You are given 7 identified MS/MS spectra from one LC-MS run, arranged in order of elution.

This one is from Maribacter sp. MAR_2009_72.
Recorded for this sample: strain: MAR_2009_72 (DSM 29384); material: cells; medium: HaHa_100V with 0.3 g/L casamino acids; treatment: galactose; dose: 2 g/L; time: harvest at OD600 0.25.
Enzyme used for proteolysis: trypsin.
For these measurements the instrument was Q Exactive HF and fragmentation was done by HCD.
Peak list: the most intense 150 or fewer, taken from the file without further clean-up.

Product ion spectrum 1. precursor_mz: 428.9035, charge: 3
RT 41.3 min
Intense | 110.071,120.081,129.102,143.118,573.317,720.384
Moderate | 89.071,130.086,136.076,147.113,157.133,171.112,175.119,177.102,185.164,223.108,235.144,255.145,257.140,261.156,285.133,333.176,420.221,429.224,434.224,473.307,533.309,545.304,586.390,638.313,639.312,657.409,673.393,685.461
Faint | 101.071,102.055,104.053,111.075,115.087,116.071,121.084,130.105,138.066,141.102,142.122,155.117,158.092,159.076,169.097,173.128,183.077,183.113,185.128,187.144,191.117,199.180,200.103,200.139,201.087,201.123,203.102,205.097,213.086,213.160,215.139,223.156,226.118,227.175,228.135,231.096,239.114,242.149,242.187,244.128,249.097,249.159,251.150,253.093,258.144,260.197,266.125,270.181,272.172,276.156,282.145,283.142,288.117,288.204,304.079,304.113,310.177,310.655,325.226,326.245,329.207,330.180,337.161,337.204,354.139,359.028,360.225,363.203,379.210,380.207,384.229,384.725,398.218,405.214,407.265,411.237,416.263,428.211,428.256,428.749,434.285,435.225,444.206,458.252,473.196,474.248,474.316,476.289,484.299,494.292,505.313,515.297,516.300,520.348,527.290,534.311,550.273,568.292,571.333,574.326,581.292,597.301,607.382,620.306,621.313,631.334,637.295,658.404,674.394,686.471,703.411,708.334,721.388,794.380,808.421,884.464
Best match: KYAIGLGFTGEK selected as M+1 (secure)
Precursor neutral mass: 1283.689 Da (M+1 peak); Order not shown by the fragments: K1-A3
Annotated peaks: imm(E) at 102.055, imm(F) at 120.081, imm(F) isotope at 121.084, y1-H2O at 129.102, y1-NH3 at 130.086, y1-H2O isotope at 130.105, imm(Y) at 136.076, y1 at 147.113, int GLG at 228.135, int AIG at 242.149, y2-H2O at 258.144, y2 at 276.156, y5-H2O 2+ at 282.145, int TGE at 288.117, y6-H2O 2+ at 310.655, y3 at 333.176, b3 at 363.203, int YAIG at 405.214, y4 at 434.224, y4 isotope at 435.225, b4 at 476.289, a5 at 505.313, b5-H2O at 515.297, b5-H2O isotope at 516.300, b5 at 533.309, b5 isotope at 534.311, y5 at 581.292, y6-H2O at 620.306, y6-H2O isotope at 621.313, y6 at 638.313, y6 isotope at 639.312, b7 at 703.411, y8 at 808.421

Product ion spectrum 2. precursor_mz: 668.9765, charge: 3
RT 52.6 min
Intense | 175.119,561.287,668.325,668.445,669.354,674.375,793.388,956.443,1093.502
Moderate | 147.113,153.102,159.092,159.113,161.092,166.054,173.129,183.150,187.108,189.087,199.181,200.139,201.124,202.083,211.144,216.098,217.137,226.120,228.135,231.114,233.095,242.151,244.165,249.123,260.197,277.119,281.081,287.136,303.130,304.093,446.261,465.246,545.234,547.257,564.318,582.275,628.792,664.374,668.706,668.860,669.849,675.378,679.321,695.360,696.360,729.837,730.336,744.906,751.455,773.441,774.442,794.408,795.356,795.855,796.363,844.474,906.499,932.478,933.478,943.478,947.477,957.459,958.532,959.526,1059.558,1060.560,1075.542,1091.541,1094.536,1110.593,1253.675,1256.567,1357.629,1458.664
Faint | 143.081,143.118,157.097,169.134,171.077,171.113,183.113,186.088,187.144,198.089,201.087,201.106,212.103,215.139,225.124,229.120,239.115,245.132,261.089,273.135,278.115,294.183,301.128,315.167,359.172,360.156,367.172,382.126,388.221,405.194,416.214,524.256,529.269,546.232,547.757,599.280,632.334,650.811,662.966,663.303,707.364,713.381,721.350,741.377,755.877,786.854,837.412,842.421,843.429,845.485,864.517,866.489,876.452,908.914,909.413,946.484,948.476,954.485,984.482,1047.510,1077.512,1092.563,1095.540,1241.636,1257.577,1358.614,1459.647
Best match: TSNLMTTYHYNDVFE[Methyl]R (probable)
Precursor neutral mass: 2003.908 Da; Order not shown by the fragments: T1-S2, N11-D12, F14-E15
Annotated peaks: a2 at 161.092, b2-H2O at 171.077, y1 at 175.119, b2 at 189.087, b3 at 303.130, int SNL at 315.167, int NLM at 359.172, a4 at 388.221, b4 at 416.214, y3 at 465.246, b5 at 547.257, y4 at 564.318, y9 2+ at 628.792, p-H2O 3+ at 662.966, p-H2O 3+ isotope at 663.303, y10 2+ at 679.321, y11 2+ at 729.837, y11 2+ isotope at 730.336, y12-NH3 2+ at 786.854, y6 at 793.388, y12 2+ at 795.356, y12 2+ isotope at 795.855, y12 2+ 2nd isotope at 796.363, y14 2+ at 908.914, y14 2+ isotope at 909.413, y7 at 956.443, y8 at 1093.502, y9 at 1256.567, y9 isotope at 1257.577, y10 at 1357.629, y11 at 1458.664

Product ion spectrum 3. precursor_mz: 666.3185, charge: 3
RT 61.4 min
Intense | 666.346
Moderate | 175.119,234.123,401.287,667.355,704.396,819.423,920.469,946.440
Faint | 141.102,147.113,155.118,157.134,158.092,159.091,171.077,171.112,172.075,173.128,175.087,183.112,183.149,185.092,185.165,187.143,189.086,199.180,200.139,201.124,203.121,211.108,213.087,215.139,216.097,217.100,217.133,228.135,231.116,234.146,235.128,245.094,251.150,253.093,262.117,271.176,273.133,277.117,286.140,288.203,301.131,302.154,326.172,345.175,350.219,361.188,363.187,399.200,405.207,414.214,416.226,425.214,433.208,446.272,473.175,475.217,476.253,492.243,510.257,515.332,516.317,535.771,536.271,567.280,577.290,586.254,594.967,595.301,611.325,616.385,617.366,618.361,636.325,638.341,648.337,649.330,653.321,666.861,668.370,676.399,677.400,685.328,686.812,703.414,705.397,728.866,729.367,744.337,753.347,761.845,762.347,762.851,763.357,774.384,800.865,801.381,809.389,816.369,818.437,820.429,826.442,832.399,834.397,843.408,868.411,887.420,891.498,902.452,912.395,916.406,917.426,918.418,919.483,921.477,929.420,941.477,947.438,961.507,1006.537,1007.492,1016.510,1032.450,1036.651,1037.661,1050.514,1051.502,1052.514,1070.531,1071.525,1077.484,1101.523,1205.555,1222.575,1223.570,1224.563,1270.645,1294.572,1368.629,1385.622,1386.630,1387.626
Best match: NFVLHYGDMTDSTN[Deamidated]LIR (secure)
Precursor neutral mass: 1995.934 Da; Order not shown by the fragments: N1-F2, G7-D8
Annotated peaks: y1-NH3 at 158.092, int ST-H2O at 171.077, y1 at 175.119, int ST at 189.086, a2 at 234.123, a2 isotope at 235.128, b2-NH3 at 245.094, int LH at 251.150, b2 at 262.117, y2-NH3 at 271.176, int HY-CO at 273.133, y2 at 288.203, int HY at 301.131, int VLH at 350.219, b3 at 361.188, y3 at 401.287, int LHY at 414.214, int HYGD at 473.175, y4 at 516.317, b5 at 611.325, y5 at 617.366, y6 at 704.396, y6 isotope at 705.397, y13-H2O 2+ at 753.347, y13 2+ at 762.347, y13 2+ isotope at 762.851, y13 2+ 2nd isotope at 763.357, b6 at 774.384, y7 at 819.423, y7 isotope at 820.429, y15 2+ at 868.411, y8-H2O at 902.452, y8 at 920.469, y8 isotope at 921.477, b8-NH3 at 929.420, b8 at 946.440, b8 isotope at 947.438, y9 at 1051.502, y9 isotope at 1052.514, b9 at 1077.484, y11-H2O at 1205.555, y11 at 1223.570, y11 isotope at 1224.563, y12-H2O at 1368.629, y12 at 1386.630, y12 isotope at 1387.626

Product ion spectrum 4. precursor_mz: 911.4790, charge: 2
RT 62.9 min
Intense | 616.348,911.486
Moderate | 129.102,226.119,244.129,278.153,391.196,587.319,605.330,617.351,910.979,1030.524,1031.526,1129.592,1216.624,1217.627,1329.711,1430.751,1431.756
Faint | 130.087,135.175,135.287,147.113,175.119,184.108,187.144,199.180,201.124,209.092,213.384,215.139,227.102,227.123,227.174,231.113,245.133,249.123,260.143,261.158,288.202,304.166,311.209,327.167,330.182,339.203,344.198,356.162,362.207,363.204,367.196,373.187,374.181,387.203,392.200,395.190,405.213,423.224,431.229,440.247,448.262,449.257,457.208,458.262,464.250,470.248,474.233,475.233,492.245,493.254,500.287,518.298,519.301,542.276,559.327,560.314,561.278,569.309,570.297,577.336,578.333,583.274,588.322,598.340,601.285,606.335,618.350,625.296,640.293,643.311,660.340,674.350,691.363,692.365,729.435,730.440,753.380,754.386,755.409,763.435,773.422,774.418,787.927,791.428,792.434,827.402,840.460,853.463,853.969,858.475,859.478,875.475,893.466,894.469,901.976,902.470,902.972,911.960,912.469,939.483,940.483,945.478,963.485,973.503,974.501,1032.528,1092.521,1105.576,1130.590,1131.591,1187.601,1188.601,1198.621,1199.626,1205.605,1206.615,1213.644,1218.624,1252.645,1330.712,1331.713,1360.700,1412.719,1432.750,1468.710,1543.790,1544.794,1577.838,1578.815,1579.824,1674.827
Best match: DKFTISVGDELPAGIMK selected as M+1 (secure)
Precursor neutral mass: 1820.943 Da (M+1 peak); Order not shown by the fragments: G14-I15
Annotated peaks: y1-H2O at 129.102, y1-NH3 at 130.087, y1 at 147.113, int TI-CO at 187.144, int IS at 201.124, int TI at 215.139, b2-H2O at 226.119, b2-NH3 at 227.102, b2-H2O isotope at 227.123, int FT-H2O at 231.113, b2 at 244.129, int IM at 245.133, int FT at 249.123, y2-H2O at 260.143, y2 at 278.153, int LPAG at 339.203, int FTI-H2O at 344.198, int FTI at 362.207, a3 at 363.204, b3-H2O at 373.187, b3 at 391.196, b3 isotope at 392.200, y4-NH3 at 431.229, y4 at 448.262, a4 at 464.250, b4-H2O at 474.233, b4-H2O isotope at 475.233, b4 at 492.245, y5 at 519.301, a5 at 577.336, b5-H2O at 587.319, b5-H2O isotope at 588.322, b5 at 605.330, b5 isotope at 606.335, y6 at 616.348, y6 isotope at 617.351, y6 2nd isotope at 618.350, b6-H2O at 674.350, b6 at 692.365, y7 at 729.435, y7 isotope at 730.440, a7 at 763.435, b7-H2O at 773.422, b7-H2O isotope at 774.418, b7 at 791.428, b7 isotope at 792.434, y8-H2O at 840.460, y16 2+ at 853.463, y16 2+ isotope at 853.969, y8 at 858.475, y8 isotope at 859.478, p-H2O 2+ at 901.976, p 2+ at 910.979, p 2+ isotope at 911.486, b9 at 963.485, y9 at 973.503, y9 isotope at 974.501, y10 at 1030.524, y10 isotope at 1031.526, y10 2nd isotope at 1032.528, b10 at 1092.521, y11 at 1129.592, y11 isotope at 1130.590, y11 2nd isotope at 1131.591, b11-H2O at 1187.601, b11-H2O isotope at 1188.601, y12-H2O at 1198.621, y12-H2O isotope at 1199.626, b11 at 1205.605, b11 isotope at 1206.615, y12 at 1216.624, y12 isotope at 1217.627, y12 2nd isotope at 1218.624, y13 at 1329.711, y13 isotope at 1330.712, y13 2nd isotope at 1331.713, y14 at 1430.751, y14 isotope at 1431.756, y14 2nd isotope at 1432.750, b15 at 1543.790, b15 isotope at 1544.794, y15 at 1577.838, b16 at 1674.827

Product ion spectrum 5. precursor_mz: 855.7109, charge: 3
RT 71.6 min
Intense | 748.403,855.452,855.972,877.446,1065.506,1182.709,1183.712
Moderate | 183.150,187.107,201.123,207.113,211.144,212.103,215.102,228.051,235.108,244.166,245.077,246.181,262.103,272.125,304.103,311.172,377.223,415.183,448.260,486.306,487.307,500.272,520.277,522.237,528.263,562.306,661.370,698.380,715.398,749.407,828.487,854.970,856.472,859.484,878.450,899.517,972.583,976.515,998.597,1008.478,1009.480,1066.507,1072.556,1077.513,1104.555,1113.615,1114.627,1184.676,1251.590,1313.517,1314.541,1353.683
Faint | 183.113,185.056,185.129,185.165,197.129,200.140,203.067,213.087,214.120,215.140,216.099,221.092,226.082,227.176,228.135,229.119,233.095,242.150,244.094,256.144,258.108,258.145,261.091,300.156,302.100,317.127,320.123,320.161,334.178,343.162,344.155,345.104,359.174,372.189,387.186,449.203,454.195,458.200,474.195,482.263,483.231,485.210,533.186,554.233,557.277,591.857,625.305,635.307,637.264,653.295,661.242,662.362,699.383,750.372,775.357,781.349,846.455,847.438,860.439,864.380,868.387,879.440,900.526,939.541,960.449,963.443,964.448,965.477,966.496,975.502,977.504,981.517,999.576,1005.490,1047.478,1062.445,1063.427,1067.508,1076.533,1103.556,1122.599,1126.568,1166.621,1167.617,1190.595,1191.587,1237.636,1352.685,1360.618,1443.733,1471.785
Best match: AYVDGFQSTDGGDWGMESVNAMVK selected as M+1 (secure)
Precursor neutral mass: 2564.111 Da (M+1 peak); Order not shown by the fragments: A1-Y2, G5-F6, T9-D13, V23-K24
Annotated peaks: a2 at 207.113, b2 at 235.108, y2 at 246.181, int VDG at 272.125, int NAM at 317.127, int DGF at 320.123, b3 at 334.178, int DGGD at 345.104, int SVNA at 372.189, y3 at 377.223, y4 at 448.260, b4 at 449.203, y5 at 562.306, b6 at 653.295, y6 at 661.370, y7 at 748.403, y7 isotope at 749.407, b7 at 781.349, b8 at 868.387, y8 at 877.446, y8 isotope at 878.450, y9 at 1008.478, y9 isotope at 1009.480, y10 at 1065.506, y10 isotope at 1066.507, y10 2nd isotope at 1067.508, y11 at 1251.590, b13 at 1313.517

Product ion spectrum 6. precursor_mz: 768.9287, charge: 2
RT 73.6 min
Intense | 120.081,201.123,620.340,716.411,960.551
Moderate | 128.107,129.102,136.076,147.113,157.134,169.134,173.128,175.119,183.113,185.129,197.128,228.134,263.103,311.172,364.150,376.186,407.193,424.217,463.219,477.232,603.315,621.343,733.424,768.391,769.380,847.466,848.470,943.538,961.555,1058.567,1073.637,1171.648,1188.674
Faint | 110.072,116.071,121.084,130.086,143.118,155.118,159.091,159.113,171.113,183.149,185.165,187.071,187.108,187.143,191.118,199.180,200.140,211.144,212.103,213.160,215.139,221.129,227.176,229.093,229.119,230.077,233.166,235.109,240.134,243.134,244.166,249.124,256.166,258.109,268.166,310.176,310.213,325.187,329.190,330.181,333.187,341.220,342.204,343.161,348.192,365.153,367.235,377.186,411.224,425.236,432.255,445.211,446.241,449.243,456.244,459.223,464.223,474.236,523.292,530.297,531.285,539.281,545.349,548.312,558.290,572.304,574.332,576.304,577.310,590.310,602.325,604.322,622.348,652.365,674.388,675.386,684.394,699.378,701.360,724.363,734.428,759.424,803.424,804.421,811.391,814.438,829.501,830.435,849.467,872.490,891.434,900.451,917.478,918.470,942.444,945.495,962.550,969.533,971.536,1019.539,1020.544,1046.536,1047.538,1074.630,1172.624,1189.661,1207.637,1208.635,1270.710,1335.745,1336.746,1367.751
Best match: VTFDILNLPVNYK selected as M+1 (secure)
Precursor neutral mass: 1535.843 Da (M+1 peak); Order not shown by the fragments: V1-T2
Annotated peaks: imm(F) at 120.081, imm(F) isotope at 121.084, y1-H2O at 129.102, y1-NH3 at 130.086, imm(Y) at 136.076, y1 at 147.113, int PV-CO at 169.134, a2 at 173.128, b2-H2O at 183.113, int LP-CO at 183.149, int PV at 197.128, int IL-CO at 199.180, int LN-CO at 200.140, b2 at 201.123, int LP at 211.144, int TF-CO at 221.129, int IL at 227.176, int LN at 228.134, int DI at 229.119, int FD-CO at 235.109, int TF at 249.124, int FD at 263.103, y2 at 310.176, int LPV at 310.213, int PVN at 311.172, int NLP at 325.187, b3-H2O at 330.181, int ILN at 341.220, int DIL at 342.204, b3 at 348.192, int TFD at 364.150, int TFD isotope at 365.153, int FDI at 376.186, int FDI isotope at 377.186, y3-NH3 at 407.193, y3 at 424.217, b4-H2O at 445.211, int DILN at 456.244, b4 at 463.219, b4 isotope at 464.223, int PVNY at 474.236, int TFDI at 477.232, y4 at 523.292, b5-H2O at 558.290, b5 at 576.304, b5 isotope at 577.310, y5-NH3 at 603.315, y5-NH3 isotope at 604.322, y5 at 620.340, y5 isotope at 621.343, y5 2nd isotope at 622.348, y6 at 733.424, y6 isotope at 734.428, p-H2O 2+ at 759.424, b7 at 803.424, b7 isotope at 804.421, y7-NH3 at 830.435, y7 at 847.466, y7 isotope at 848.470, y7 2nd isotope at 849.467, y8 at 960.551, y8 isotope at 961.555, y8 2nd isotope at 962.550, y9 at 1073.637

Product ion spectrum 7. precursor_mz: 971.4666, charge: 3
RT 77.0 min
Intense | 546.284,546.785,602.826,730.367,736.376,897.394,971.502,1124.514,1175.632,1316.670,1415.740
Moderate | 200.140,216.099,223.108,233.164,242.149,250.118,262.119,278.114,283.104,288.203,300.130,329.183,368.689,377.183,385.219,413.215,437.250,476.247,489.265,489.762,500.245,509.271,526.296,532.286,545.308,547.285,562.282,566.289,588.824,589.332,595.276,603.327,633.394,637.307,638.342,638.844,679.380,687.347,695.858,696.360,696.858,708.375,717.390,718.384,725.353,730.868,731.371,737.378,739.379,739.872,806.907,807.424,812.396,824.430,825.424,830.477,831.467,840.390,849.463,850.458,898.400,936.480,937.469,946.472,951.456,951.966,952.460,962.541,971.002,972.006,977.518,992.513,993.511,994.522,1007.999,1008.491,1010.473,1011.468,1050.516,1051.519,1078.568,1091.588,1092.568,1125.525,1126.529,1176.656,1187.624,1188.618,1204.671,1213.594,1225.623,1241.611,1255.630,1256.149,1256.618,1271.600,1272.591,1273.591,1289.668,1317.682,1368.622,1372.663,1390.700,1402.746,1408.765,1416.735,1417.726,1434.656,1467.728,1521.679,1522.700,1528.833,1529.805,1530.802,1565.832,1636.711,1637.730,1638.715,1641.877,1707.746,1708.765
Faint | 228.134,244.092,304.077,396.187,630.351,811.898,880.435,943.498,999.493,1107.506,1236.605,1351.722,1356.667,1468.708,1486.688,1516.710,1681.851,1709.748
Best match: RIDDHVLQNLADSYFNIGDYTNAEK selected as M+1 (secure)
Precursor neutral mass: 2911.378 Da (M+1 peak); Order not shown by the fragments: R1-D3, G18-D19, T21-K25
Annotated peaks: int NL-CO at 200.140, int TN at 216.099, int NL at 228.134, int LQ at 242.149, int FN at 262.119, y3-H2O at 329.183, b6 2+ at 368.689, b3 at 385.219, b8 2+ at 489.265, b8 2+ isotope at 489.762, b4 at 500.245, b9 2+ at 546.284, b9 2+ isotope at 546.785, b9 2+ 2nd isotope at 547.285, y5 at 562.282, b10 2+ at 602.826, b10 2+ isotope at 603.327, b5 at 637.307, b11 2+ at 638.342, b11 2+ isotope at 638.844, b12-NH3 2+ at 687.347, b12 2+ at 695.858, b12 2+ isotope at 696.360, b12 2+ 2nd isotope at 696.858, a6 at 708.375, y6 at 725.353, b13-H2O 2+ at 730.367, b13-H2O 2+ isotope at 730.868, b13-H2O 2+ 2nd isotope at 731.371, b6 at 736.376, b6 isotope at 737.378, b13 2+ at 739.379, b14-H2O 2+ at 811.898, b14-NH3 2+ at 812.396, b7 at 849.463, y8 at 897.394, y8 isotope at 898.400, b16 2+ at 951.456, b16 2+ isotope at 951.966, b16 2+ 2nd isotope at 952.460, b8 at 977.518, b17-NH3 2+ at 999.493, b17 2+ at 1007.999, y9 at 1010.473, y9 isotope at 1011.468, y10-NH3 at 1107.506, y10 at 1124.514, y10 isotope at 1125.525, y10 2nd isotope at 1126.529, b10-NH3 at 1187.624, b10-NH3 isotope at 1188.618, y11 at 1271.600, b12 at 1390.700, y12 at 1434.656, y13 at 1521.679, y14 at 1636.711, y15 at 1707.746